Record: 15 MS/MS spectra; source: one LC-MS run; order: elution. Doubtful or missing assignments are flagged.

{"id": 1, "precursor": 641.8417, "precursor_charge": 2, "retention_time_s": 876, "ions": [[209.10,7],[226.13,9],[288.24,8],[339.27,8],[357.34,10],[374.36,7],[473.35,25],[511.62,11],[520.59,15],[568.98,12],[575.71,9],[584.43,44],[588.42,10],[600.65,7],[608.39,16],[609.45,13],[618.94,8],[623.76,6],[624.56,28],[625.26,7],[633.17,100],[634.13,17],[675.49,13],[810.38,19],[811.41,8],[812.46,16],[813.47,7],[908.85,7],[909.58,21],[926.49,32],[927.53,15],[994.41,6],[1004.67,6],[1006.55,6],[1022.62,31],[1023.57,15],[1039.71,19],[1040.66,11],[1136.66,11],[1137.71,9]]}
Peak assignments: y3 +LNK 374.36; y4 +V 473.35; y5 +D 588.42; y6 +S 675.49; y7 +H 812.46; y8 +N 926.49; y9 +I 1039.71; y9++ 520.59; y10++ +K 584.43; b3 +DKI 357.34; b5 +NH 608.39; b7 +SD 810.38; b8 +V 909.58; b9 +L 1022.62; b10 +N 1136.66; b10++ 568.98; b2-H2O 226.13; b3-H2O 339.27; b9-H2O 1004.67; parent-H2O++ 633.17; b7 M+1 811.41; y7 M+1 813.47; y8 M+1 927.53; b9 M+1 1023.57; y9 M+1 1040.66; b10 M+1 1137.71
Candidate: DKINHSDVLNK
Certainty: almost certain, 99%
Other contenders: none close

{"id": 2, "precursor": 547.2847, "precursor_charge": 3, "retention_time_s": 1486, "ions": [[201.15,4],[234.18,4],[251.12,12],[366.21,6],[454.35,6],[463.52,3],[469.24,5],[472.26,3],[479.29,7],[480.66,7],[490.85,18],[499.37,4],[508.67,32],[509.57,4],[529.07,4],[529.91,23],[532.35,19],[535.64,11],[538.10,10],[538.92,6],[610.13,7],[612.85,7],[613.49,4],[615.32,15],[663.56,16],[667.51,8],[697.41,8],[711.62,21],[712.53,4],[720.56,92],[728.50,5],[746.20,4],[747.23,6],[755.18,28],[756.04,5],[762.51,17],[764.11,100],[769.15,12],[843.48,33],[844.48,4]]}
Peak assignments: y4 469.24; y6 +LD 697.41; y10++ 612.85; y11++ +T 663.56; y12++ +N 720.56; y13++ +S 764.11; b2 +IS 201.15; b8++ 472.26; b9++ +L 529.07; y12-H2O++ 711.62
Candidate: ISNTERLELDNAHK
Certainty: almost certain, 99%
Other contenders: none close

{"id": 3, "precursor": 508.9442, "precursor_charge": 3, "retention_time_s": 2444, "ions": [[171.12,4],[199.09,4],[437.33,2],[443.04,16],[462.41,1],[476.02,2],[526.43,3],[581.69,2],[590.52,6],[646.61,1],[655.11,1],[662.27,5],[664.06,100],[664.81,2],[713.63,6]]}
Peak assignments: y9++ 526.43; y10++ +Q 590.52; y11++ +F 664.06; y11+++ 443.04; y12++ +V 713.63; b2 +VV 199.09; a2 171.12
Candidate: VVFQQYAGTEVKR
Certainty: highly likely, 90%
Other contenders: none close

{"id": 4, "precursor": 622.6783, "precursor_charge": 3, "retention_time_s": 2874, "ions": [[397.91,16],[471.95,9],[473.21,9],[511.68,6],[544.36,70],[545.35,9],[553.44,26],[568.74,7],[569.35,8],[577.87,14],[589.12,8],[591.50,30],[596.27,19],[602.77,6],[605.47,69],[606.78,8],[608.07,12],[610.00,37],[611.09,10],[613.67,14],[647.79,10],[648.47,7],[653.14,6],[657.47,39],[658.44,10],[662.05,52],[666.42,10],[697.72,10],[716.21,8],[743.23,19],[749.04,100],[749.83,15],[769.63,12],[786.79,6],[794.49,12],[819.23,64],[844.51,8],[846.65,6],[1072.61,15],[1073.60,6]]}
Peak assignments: y4 473.21; y5 +A 544.36; y6 +I 657.47; y7 +H 794.49; y9++ +VE 511.68; y13++ 769.63; y14++ +V 819.23; y15+++ +K 589.12; b7 844.51; b9 +VE 1072.61; b10++ +H 605.47; b11++ +I 662.05; b12++ +A 697.72; b15++ +NLA 846.65; b5-NH3 569.35; b10-H2O++ 596.27; y5 M+1 545.35; y6 M+1 658.44; b9 M+1 1073.60
Candidate: TKVTREEVEHIANLAR
Certainty: almost certain, 99%
Other contenders: none close

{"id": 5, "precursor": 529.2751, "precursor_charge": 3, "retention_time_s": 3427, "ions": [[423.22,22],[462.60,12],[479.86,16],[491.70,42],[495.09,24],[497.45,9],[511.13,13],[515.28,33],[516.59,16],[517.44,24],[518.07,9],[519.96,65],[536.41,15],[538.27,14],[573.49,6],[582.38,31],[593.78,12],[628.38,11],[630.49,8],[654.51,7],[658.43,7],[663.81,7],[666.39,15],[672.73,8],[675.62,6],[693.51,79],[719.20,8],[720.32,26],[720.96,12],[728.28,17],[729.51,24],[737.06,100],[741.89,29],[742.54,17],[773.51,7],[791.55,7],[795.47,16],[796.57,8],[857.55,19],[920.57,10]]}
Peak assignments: y3 +FEK 423.22; y4 +D 538.27; y5 +K 666.39; y6 +E 795.47; y7++ +Y 479.86; y8++ +I 536.41; y9++ +D 593.78; y11++ +AK 693.51; y12++ +S 737.06; y12+++ 491.70; b5 515.28; b6 +I 628.38; b7 +Y 791.55; b8 +E 920.57; b10++ +KD 582.38; b12++ +FE 720.32; b7-H2O 773.51; b10-H2O++ 573.49; y6 M+1 796.57
Candidate: LSAKDIYEKDFEK
Certainty: almost certain, 99%
Other contenders: none close

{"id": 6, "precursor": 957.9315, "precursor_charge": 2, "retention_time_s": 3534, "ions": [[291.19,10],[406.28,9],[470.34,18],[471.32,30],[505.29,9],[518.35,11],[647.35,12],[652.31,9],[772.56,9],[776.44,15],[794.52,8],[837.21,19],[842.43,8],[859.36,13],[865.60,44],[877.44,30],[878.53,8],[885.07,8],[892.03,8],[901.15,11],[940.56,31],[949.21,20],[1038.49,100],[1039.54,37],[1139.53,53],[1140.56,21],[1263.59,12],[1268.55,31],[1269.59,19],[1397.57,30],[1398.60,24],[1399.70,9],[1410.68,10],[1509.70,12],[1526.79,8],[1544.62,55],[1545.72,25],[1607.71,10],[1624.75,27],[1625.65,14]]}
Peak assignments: y3 +GSK 291.19; y4 +D 406.28; y5 +V 505.29; y6 +F 652.31; y8++ +C(cam)E 471.32; y9 +P 1038.49; y10 +T 1139.53; y11 +E 1268.55; y12 +E 1397.57; y13 +F 1544.62; y14++ +K 837.21; y15++ +G 865.60; y16++ +A 901.15; b5 518.35; b6 +E 647.35; b7 +E 776.44; b8 +T 877.44; b11 +PC(cam)E 1263.59; b12 +F 1410.68; b13 +V 1509.70; b14 +D 1624.75; b16++ +GS 885.07; y13-H2O 1526.79; y16-H2O++ 892.03; b8-H2O 859.36; b14-NH3 1607.71; parent-H2O++ 949.21; b8 M+1 878.53; y9 M+1 1039.54; y10 M+1 1140.56; y11 M+1 1269.59; y12 M+1 1398.60; y13 M+1 1545.72; b14 M+1 1625.65
Candidate: NAGKFEETPC(cam)EFVDGSK
Certainty: almost certain, 99%
Other contenders: none close

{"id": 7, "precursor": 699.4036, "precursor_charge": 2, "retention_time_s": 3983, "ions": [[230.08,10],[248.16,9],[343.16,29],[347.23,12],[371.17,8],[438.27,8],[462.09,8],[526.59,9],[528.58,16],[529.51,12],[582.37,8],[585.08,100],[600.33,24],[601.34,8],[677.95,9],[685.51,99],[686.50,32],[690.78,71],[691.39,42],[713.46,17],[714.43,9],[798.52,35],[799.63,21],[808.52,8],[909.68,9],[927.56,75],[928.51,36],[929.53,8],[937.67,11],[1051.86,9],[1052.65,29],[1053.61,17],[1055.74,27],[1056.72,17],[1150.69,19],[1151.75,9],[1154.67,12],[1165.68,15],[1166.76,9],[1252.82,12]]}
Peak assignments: y2 +TK 248.16; y3 +V 347.23; y6 +PQL 685.51; y7 +I 798.52; y8 +E 927.56; y9 +K 1055.74; y9++ 528.58; y10++ +L 585.08; b2 +ND 230.08; b3 +L 343.16; b5 +KE 600.33; b6 +I 713.46; b10 1150.69; b5-H2O 582.37; parent-H2O++ 690.78; parent-NH3++ 691.39; b5 M+1 601.34; y6 M+1 686.50; b6 M+1 714.43; y7 M+1 799.63; y8 M+1 928.51; y9 M+1 1056.72
Candidate: NDLKEIPQLVTK
Certainty: almost certain, 99%
Other contenders: none close

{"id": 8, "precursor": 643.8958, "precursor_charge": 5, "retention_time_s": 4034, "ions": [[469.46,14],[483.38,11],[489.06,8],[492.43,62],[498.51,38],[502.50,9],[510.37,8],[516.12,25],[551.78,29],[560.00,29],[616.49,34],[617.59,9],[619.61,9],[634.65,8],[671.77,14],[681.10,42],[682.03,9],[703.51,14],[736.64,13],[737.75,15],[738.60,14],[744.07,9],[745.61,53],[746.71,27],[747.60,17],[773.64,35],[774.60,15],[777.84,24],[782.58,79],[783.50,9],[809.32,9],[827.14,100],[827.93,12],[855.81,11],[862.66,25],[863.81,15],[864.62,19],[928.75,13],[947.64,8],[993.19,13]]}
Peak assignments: y9++ 502.50; y10++ +D 560.00; y11++ +I 616.49; y12++ +E 681.10; y13++ +E 745.61; y14++ +Y 827.14; y15++ +A 862.66; b12++ 703.51; b14++ +SA 782.58; b17++ +YEE 993.19
Candidate: DKSSHQEVHENNSAYEEIDITHFAEASK
Certainty: highly likely, 90%
Other contenders: none close

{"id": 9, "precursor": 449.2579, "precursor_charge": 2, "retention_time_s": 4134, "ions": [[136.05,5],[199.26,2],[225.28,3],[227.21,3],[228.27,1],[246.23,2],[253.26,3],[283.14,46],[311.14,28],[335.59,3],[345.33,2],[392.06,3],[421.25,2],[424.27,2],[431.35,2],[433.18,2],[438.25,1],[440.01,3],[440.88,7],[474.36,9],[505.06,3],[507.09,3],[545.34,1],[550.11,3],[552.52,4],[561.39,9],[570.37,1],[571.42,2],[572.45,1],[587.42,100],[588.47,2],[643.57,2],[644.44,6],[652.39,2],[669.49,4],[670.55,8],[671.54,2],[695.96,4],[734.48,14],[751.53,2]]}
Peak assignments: y2 +VK 246.23; y3 +V 345.33; y4 +E 474.36; y5 +I 587.42; y6 +F 734.48; b2 +YF 311.14; b5 +IEV 652.39; b6 +V 751.53; a2 283.14; y5 M+1 588.47
Candidate: YFIEVVK
Certainty: almost certain, 99%
Other contenders: none close

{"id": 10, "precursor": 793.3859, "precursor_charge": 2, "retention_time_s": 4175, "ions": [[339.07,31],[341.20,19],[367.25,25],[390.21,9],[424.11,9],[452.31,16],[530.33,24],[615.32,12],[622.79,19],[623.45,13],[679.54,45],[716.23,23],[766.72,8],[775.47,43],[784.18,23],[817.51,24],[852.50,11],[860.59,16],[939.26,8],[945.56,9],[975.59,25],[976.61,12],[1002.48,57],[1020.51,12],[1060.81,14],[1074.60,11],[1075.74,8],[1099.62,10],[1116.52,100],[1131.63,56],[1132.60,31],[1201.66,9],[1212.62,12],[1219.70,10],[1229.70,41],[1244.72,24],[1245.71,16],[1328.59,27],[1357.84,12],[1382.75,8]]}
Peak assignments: y3 +YGK 367.25; y4 +Y 530.33; y5 +W 716.23; y6 +T 817.51; y7 +Q 945.56; y8 +G 1002.48; y9 +N 1116.52; y10 +I 1229.70; y10++ 615.32; y11 +V 1328.59; b10 1219.70; b11 +Y 1382.75; y10-NH3 1212.62; b3-H2O 339.07; b4-H2O 452.31; b6-H2O 623.45; b8-H2O 852.50; b10-H2O 1201.66
Candidate: EQVINGQTWYYGK
Certainty: almost certain, 99%
Other contenders: none close

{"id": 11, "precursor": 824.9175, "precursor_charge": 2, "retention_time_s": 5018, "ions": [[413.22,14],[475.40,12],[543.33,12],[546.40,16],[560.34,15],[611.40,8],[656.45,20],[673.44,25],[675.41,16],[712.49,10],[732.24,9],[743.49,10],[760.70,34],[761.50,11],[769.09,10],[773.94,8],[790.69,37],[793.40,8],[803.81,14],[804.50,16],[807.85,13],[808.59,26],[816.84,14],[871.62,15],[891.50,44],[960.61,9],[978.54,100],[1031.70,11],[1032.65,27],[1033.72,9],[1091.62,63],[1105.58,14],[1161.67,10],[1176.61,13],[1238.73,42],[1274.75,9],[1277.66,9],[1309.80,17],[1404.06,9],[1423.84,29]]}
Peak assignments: y8 871.62; y9 +C(cam) 1031.70
Candidate: M(ox)VELEC(cam)PSIISQVK
Certainty: about even, 60%
Other contenders: none close

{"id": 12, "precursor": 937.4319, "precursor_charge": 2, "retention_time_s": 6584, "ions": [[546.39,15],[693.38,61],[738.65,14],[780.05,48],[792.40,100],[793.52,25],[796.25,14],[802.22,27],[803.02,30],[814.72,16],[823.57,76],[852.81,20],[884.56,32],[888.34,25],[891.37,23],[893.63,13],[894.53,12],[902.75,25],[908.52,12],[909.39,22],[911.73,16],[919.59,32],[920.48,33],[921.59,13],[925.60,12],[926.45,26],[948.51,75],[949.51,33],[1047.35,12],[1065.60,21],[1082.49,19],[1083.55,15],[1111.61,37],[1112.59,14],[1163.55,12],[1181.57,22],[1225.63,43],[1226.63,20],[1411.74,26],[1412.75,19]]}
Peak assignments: y4 546.39; y5 +M(ox) 693.38; y6 +V 792.40; y7 +V 891.37; y8 +G 948.51; y9 +Y 1111.61; y10 +N 1225.63; y12 +GE 1411.74; y13++ +F 780.05; y14++ +S 823.57; b8 926.45; b10 +GV 1082.49; b11 +V 1181.57; b8-NH3 909.39; b11-H2O 1163.55; y6 M+1 793.52; y8 M+1 949.51; b10 M+1 1083.55; y9 M+1 1112.59; y10 M+1 1226.63; y12 M+1 1412.75
Candidate: DLSFGENYGVVM(ox)EELR
Certainty: almost certain, 99%
Other contenders: none close

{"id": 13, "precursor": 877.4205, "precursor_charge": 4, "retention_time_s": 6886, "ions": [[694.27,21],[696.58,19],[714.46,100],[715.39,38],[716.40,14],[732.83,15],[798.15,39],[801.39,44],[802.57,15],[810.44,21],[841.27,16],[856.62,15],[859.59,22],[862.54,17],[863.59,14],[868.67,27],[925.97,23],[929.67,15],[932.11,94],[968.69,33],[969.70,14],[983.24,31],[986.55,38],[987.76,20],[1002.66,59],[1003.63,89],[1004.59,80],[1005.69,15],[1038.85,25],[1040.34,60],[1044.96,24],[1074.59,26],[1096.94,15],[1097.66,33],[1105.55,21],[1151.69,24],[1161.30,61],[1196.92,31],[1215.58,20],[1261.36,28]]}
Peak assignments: y6 714.46; y7 +S 801.39; y8 +Q 929.67; y9 +G 986.55; b18++ 983.24; b19++ +D 1040.34; b19+++ 694.27; b20++ +L 1096.94; b21++ +Q 1161.30; b22++ +A 1196.92; b22+++ 798.15; b23++ +E 1261.36; b23+++ 841.27; b29+++ 1044.96; y6 M+1 715.39; y7 M+1 802.57
Candidate: AKELDEMGADYIAVHTGYDLQAEGQSPLESLR
Certainty: highly likely, 90%
Other contenders: none close

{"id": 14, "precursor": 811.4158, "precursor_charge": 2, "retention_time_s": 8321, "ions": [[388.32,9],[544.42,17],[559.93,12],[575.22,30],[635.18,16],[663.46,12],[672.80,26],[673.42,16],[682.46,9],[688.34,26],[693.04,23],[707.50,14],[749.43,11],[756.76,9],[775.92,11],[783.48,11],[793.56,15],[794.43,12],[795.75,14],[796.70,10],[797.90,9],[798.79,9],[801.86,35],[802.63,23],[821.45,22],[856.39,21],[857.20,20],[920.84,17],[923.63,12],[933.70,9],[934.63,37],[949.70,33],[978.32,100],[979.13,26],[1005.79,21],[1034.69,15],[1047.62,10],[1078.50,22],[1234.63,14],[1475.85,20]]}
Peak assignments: y3 +QIK 388.32; y5 +GV 544.42; y6 +Y 707.50; y7 +N 821.45; y8 +L 934.63; y9 +I 1047.62; b5 575.22; b6 +I 688.34; b9 +LNY 1078.50; b11 +GV 1234.63; b13 +QI 1475.85; b7-H2O 783.48
Candidate: (pyro)-QSFNDILNYGVQIK
Certainty: almost certain, 99%
Other contenders: none close

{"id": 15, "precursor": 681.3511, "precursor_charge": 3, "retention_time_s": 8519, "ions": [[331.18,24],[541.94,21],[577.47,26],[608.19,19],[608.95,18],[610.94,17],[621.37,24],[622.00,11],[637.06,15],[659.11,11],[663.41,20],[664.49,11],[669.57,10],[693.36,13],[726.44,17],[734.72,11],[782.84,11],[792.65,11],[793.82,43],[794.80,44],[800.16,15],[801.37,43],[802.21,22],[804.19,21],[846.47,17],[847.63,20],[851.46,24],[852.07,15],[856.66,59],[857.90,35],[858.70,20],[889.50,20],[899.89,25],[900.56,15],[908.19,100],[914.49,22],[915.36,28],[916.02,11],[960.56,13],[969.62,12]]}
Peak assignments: y3 +SPK 331.18; y6 +FTF 726.44; y7 +Y 889.50; y8 +A 960.56; y11++ +PAL 621.37; b7 801.37; b9 +PA 969.62; b10++ +L 541.94; b11++ +A 577.47; b12++ +Y 659.11; b15++ +FTF 856.66; b16++ +S 899.89; b15-H2O++ 847.63; b7 M+1 802.21
Candidate: DTKDEVLPALAYFTFSPK
Certainty: highly likely, 90%
Other contenders: none close

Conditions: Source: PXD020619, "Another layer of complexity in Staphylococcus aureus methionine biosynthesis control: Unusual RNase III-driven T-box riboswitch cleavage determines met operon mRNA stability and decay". Source organism: Staphylococcus aureus subsp. aureus str. Newman. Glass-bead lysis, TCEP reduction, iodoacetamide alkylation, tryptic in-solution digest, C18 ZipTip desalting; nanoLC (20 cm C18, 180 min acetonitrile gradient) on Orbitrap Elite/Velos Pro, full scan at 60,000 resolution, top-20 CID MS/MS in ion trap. Sample conditions: strain: Newman; material: cells; medium: chemically defined medium without methionine; treatment: methionine addition after methionine deprivation; dose: 10 mM methionine; time: 240 min after methionine addition; method: Orbitrap Elite, label-free. Proteins were cut into peptides with trypsin. Fragmentation = CID. MS2 resolution: low (0.5 m/z tolerance).